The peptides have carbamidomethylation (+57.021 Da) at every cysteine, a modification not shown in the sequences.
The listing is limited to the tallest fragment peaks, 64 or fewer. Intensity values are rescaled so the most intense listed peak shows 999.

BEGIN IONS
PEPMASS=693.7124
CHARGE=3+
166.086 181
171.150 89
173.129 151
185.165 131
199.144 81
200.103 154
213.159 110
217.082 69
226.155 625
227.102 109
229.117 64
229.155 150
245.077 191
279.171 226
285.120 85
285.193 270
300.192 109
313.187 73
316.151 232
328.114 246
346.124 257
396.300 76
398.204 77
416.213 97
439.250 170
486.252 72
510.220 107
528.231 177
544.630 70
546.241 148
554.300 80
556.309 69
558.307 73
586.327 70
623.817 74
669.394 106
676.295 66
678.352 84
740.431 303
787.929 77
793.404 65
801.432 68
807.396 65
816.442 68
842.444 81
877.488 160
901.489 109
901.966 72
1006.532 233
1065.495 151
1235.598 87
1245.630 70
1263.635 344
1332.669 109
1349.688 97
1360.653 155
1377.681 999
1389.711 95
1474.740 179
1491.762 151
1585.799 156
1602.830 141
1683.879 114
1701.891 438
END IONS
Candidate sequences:
1) AAGIKDLAHEEQNPKVVIF, probability 99%
Precursor mass error: -0.3 ppm
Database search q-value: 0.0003
From protein: long-chain-fatty-acid--CoA ligase (acs-4, Q20121)
Location: 155-173
Organism: Caenorhabditis elegans
Observed mass: 2078.115 Da
Annotated peaks:
- 166.09: y1
- 171.15: int(VV-CO)
- 185.17: int(VI-CO)
- 199.14: int(VV)
- 200.10: b3
- 213.16: int(VI)
- 226.16: int(PK)
- 229.12: int(DL)
- 279.17: y2
- 285.19: a4
- 313.19: b4
- 439.25: b9^2
- 556.31: b6
- 669.39: b7
- 740.43: b8
- 793.40: b15-NH3^2
- 842.44: b16-H2O^2
- 877.49: b9
- 1006.53: b10
- 1245.63: b12-H2O
- 1263.64: b12
- 1349.69: a13
- 1360.65: b13-NH3
- 1377.68: b13
- 1474.74: b14
- 1585.80: b15-NH3
- 1602.83: b15
- 1683.88: b16-H2O
- 1701.89: b16

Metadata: The biological source of the sample is Caenorhabditis elegans. Conditions of this sample: strain: syp-4::ha(ie29); gfp::cosa-1(meIs8); genotype: HA-tagged SYP-4, GFP-tagged COSA-1; material: meiotic nuclei from germline; time: young adult (48 hours after L1); medium: peptone-enriched nematode growth medium with E. coli OP50; treatment: bait: anti-HA antibody (SYP-4::HA); extract: anti-HA immunoprecipitation, in-gel digestion. The enzyme used for digestion was chymotrypsin.